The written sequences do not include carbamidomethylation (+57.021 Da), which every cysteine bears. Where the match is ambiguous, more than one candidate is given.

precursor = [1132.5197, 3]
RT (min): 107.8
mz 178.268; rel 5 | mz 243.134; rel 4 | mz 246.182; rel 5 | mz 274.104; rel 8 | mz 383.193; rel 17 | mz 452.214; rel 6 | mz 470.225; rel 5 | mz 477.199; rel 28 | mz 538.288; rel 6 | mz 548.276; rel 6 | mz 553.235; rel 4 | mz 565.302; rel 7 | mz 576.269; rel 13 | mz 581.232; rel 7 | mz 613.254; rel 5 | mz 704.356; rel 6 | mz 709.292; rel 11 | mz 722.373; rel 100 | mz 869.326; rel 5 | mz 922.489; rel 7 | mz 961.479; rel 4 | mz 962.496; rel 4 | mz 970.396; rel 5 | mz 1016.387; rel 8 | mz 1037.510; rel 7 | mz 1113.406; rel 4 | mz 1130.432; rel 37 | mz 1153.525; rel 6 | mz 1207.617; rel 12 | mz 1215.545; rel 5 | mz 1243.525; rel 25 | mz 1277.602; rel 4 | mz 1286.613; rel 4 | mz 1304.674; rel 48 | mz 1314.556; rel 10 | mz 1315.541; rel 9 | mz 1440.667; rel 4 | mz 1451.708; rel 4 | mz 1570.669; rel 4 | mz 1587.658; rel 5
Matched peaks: 722.373 is y6, 1304.674 is y12, 1130.432 is b9, 477.199 is internal-PSYE, 1243.525 is b10, 383.193 is internal-PGLD, 576.269 is internal-PSYEV, 1207.617 is y11, 709.292 is b6, 1314.556 is b11, 1016.387 is b8, 274.104 is internal-TGD, 922.489 is y8, 581.232 is b4, 1037.510 is y9, 538.288 is y4, 704.356 is y6-18, 246.182 is y2, 1587.658 is b14, 613.254 is b10-18^2, 869.326 is b7, 470.225 is internal-PGLDS, 553.235 is a4, 1113.406 is b9-17, 243.134 is internal-IE
Sequence: CPWHGACFNLATGDIEDFPGLDSIPSYEVK 0.99
Modifications: only the fixed ones | Molecular formula: C152H219N37O48S2 | Calculated mass: 3394.5275 Da | Explained intensity: 83% | Bond coverage: 15 of 29 | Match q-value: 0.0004 | Measured neutral mass: 3394.537 Da

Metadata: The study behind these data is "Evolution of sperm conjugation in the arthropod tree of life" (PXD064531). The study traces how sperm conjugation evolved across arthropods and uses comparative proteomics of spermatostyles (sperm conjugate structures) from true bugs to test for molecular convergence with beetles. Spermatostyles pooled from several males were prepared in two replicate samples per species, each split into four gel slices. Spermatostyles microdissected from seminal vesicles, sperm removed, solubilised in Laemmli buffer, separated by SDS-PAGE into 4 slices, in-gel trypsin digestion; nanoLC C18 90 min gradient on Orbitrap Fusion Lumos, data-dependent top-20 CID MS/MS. The sample: organism: Cuerna striata; material: spermatostyles (pooled from several males); extract: SDS-PAGE gel slice, in-gel tryptic digest; fraction: gel slice 3. The peptides come from proteins digested with trypsin. Instrument used: Orbitrap Fusion Lumos.